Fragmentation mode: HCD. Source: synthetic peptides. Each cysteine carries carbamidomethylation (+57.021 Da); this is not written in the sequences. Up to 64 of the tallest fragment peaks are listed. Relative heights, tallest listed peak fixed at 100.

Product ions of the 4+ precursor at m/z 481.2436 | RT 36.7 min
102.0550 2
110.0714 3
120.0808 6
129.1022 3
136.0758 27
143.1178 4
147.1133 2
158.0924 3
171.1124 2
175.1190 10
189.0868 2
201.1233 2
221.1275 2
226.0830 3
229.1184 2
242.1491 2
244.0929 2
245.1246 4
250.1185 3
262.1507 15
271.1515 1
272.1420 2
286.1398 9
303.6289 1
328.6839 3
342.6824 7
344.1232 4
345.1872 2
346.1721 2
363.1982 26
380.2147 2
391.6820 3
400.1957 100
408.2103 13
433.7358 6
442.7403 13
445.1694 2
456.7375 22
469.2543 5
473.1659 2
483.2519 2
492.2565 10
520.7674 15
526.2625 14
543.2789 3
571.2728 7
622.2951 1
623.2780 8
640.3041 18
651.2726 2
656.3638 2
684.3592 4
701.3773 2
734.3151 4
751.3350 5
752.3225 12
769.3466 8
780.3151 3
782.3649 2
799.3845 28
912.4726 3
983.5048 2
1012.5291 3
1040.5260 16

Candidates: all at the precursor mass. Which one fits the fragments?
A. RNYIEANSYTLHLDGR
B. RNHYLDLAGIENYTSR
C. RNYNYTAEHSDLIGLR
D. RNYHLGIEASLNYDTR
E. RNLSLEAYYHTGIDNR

Choice B (RNHYLDLAGIENYTSR). Count of matched b and y ions: 2 for A, 20 for B, 2 for C, 8 for D and 2 for E.

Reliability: 99%
Peak labels: 102.0550 Imm-E | 110.0714 Imm-H | 136.0758 Imm-Y | 143.1178 int(GI-CO) | 158.0924 y1-NH3 | 171.1124 int(GI) | 175.1190 y1 | 189.0868 int(TS) | 201.1233 int(LD-CO) | 226.0830 int(EN-H2O) | 229.1184 int(LD) | 242.1491 int(LAG) | 244.0929 int(EN) | 245.1246 y2-NH3 | 262.1507 y2 | 271.1515 b2 | 286.1398 b4^2 | 342.6824 b5^2 | 345.1872 y3-H2O | 346.1721 y3-NH3 | 363.1982 y3 | 380.2147 a3 | 391.6820 b6-NH3^2 | 400.1957 b6^2 | 408.2103 b3 | 456.7375 b7^2 | 483.2519 b8-H2O^2 | 492.2565 b8^2 | 520.7674 b9^2 | 526.2625 y4 | 543.2789 a4 | 571.2728 b4 | 622.2951 y5-H2O | 623.2780 y5-NH3 | 640.3041 y5 | 656.3638 a5 | 684.3592 b5 | 751.3350 y6-H2O | 752.3225 y6-NH3 | 769.3466 y6 | 782.3649 b6-NH3 | 799.3845 b6 | 912.4726 b7 | 983.5048 b8 | 1012.5291 a9 | 1040.5260 b9